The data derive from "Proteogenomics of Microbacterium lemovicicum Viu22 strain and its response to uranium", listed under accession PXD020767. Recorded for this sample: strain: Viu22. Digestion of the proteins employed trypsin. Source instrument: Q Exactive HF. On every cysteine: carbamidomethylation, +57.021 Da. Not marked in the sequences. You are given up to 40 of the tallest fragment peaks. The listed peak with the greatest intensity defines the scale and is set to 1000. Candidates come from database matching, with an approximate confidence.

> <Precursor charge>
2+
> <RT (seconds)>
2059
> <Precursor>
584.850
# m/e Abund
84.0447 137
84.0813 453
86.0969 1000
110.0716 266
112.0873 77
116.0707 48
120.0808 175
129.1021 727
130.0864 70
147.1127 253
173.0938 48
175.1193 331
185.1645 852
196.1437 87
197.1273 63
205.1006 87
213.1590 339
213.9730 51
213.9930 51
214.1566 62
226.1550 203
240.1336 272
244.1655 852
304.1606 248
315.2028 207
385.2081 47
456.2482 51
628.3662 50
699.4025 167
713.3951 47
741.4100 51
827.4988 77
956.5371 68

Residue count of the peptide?
The peptide is 11 residues long.

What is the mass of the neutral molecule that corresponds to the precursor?
By the relation M = (m/z − 1.00728) × 2, M is 1167.685 Da.

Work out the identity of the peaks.
147.11 → y1
244.17 → y2
315.20 → y3
628.37 → y6
699.40 → y7
827.50 → y8
956.54 → y9
213.16 → b2
741.41 → b7
129.10 → y1-18
130.09 → y1-17
226.16 → y2-18
185.16 → a2
385.21 → int(AEAL)
84.04 → imm. E-18
84.08 → imm. K-17
86.10 → imm. L/I

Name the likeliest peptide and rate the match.
LVEKAEALAPK 0.99

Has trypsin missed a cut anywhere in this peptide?
1 found, after K4.

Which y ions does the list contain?
y1, y2, y3, y6, y7, y8 and y9.

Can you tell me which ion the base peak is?
The ion observed at m/z 86.0969 is imm. L/I. It represents the immonium ion of leucine or isoleucine.

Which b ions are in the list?
b2 and b7.